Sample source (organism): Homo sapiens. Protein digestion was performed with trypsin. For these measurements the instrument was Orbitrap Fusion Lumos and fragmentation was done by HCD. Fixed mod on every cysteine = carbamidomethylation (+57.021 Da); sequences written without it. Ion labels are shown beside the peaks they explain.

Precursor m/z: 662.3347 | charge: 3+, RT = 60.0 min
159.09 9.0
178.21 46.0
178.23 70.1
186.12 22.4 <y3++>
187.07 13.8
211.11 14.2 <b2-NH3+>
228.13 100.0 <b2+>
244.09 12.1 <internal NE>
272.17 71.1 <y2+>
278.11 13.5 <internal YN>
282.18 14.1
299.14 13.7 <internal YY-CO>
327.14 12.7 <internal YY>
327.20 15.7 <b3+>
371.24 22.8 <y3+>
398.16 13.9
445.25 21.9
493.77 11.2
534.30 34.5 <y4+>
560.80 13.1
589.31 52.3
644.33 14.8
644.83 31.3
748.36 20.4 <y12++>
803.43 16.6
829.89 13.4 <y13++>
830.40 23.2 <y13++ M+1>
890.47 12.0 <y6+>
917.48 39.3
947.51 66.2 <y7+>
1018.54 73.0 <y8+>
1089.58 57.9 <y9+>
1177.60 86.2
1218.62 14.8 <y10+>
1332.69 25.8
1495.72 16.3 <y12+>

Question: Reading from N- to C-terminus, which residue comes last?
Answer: Arginine, symbol R.

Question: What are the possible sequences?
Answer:
* INVYYNEAAGNK[GG]YVPR [firm, 99%]

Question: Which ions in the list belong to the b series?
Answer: b2 and b3.

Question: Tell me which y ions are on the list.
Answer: y2, y3, y4, y6, y7, y8, y9, y10, y12 and y13.

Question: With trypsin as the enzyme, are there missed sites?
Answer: None.